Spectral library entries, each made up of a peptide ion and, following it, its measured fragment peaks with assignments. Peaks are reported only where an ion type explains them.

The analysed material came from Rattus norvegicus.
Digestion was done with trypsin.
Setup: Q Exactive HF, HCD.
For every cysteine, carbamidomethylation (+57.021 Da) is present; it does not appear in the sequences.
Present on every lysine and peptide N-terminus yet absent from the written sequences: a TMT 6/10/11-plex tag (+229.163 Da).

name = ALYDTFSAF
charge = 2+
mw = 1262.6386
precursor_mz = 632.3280
mz | Relative intensity [%] | ion
----- | ----- | -----
120.081 | 100 | F immonium
136.076 | 13 | Y immonium
159.077 | 8 | int. SA
166.086 | 31 | y1
230.170 | 19 | cleaved tag
237.123 | 13 | y2
301.208 | 5 | b1
414.293 | 12 | b2
577.358 | 12 | b3
692.382 | 44 | b4
775.421 | 13 | b5-18
793.431 | 42 | b5
940.493 | 7 | b6
1027.532 | 4 | b7
Estimated confidence: firm, 99%